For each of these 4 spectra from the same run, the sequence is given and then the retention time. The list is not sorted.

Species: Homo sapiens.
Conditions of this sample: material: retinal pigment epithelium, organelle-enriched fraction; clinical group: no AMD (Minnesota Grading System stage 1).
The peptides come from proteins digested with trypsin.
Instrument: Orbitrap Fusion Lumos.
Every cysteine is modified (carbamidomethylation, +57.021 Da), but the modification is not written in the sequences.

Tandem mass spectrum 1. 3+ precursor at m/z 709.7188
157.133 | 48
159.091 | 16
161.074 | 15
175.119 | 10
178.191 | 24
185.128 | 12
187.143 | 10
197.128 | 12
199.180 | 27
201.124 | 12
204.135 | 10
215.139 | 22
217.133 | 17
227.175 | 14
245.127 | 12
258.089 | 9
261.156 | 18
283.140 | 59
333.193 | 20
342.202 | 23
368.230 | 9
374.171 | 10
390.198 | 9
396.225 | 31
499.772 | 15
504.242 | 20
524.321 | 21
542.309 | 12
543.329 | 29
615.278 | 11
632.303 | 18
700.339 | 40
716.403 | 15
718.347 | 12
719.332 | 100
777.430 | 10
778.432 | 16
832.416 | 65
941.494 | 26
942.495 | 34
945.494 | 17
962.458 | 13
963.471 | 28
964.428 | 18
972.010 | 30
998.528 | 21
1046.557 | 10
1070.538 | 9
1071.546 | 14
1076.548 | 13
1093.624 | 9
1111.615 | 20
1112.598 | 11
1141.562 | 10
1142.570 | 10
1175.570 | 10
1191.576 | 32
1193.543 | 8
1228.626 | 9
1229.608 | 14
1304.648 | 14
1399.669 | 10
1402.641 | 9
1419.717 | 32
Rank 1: ALPGQLKPFETLLSQNQ[Deamidated]GGK
Conf.: 0.90
Alternatives: ALPGQLKPFETLLSQN[Deamidated]QGGK - 0.05
Peak identities, assuming the first: 204.14 y2; 261.16 y3; 390.20 y4; 504.24 y5; 632.30 y6; 719.33 y7; 832.42 y8; 945.49 y9; 1046.56 y10; 1419.72 y13; 972.01 y18^2; 185.13 b2; 615.28 y6-17; 1304.65 y12-18; 157.13 a2; 283.14 internal-PGQ; 374.17 internal-PFE; 396.23 internal-LPGQ; 524.32 internal-PGQLK
tR = 104.8 min

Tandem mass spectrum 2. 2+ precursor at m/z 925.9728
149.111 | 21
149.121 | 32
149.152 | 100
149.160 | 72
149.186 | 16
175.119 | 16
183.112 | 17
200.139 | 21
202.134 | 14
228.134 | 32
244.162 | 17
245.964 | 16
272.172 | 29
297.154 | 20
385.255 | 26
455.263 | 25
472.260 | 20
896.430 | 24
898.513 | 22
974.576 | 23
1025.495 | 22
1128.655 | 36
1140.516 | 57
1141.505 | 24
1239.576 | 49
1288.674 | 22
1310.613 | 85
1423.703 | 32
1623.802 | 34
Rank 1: QVSLLAVDEMHQDLPR
Conf.: 0.99
Peak identities: 175.12 y1; 272.17 y2; 385.26 y3; 896.43 y7; 1025.50 y8; 1140.52 y9; 1239.58 y10; 1310.61 y11; 1423.70 y12; 1623.80 y14; 228.13 b2; 297.15 b3-18; 200.14 a2
tR = 105.9 min

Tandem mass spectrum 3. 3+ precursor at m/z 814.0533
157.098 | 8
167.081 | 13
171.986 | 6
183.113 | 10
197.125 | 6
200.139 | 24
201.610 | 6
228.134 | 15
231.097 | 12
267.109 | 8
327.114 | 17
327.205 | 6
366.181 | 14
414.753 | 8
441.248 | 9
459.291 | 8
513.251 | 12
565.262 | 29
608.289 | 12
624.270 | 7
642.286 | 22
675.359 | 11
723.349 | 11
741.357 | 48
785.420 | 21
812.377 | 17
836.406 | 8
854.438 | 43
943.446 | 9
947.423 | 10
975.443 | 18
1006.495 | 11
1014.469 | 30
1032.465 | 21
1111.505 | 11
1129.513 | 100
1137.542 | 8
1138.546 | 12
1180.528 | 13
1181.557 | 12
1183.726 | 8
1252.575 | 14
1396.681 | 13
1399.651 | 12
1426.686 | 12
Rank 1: EHVFEVICPSIPGYGFSEASSK
Conf.: 0.99
Peak identities: 608.29 y6; 812.38 y8; 975.44 y9; 1032.47 y10; 1129.51 y11; 565.26 y11^2; 1426.69 y14; 267.11 b2; 366.18 b3; 513.25 b4; 642.29 b5; 741.36 b6; 854.44 b7; 1014.47 b8; 624.27 b5-18; 723.35 b6-18
tR = 106.7 min

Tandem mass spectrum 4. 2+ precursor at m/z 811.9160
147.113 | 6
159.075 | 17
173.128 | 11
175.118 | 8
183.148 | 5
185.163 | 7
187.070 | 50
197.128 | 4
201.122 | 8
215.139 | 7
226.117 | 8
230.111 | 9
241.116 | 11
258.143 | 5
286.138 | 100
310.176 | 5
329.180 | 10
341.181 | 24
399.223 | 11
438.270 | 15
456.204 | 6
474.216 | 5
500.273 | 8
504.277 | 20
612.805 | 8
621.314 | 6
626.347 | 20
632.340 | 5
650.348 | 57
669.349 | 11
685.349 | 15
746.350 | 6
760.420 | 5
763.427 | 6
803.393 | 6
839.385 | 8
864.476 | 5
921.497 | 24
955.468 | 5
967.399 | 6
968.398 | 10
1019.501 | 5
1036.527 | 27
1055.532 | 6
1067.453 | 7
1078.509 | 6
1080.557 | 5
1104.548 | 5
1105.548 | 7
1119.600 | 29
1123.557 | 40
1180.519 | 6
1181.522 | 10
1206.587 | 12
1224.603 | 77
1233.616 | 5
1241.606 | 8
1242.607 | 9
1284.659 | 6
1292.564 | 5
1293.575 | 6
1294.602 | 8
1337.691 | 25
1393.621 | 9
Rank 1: DAVITSN[Deamidated]GTLPDKYK
Conf.: 0.99
Peak identities: 147.11 y1; 310.18 y2; 438.27 y3; 650.35 y5; 763.43 y6; 864.48 y7; 921.50 y8; 1036.53 y9; 1123.56 y10; 1224.60 y11; 612.81 y11^2; 1337.69 y12; 669.35 y12^2; 187.07 b2; 286.14 b3; 399.22 b4; 500.27 b5; 632.34 y5-18; 1019.50 y9-17; 1105.55 y10-18; 1206.59 y11-18; 955.47 b10-18; 159.08 a2; 258.14 a3; 803.39 precursor-17^2; 197.13 internal-IT-18; 215.14 internal-IT; 341.18 internal-PDK
tR = 46.5 min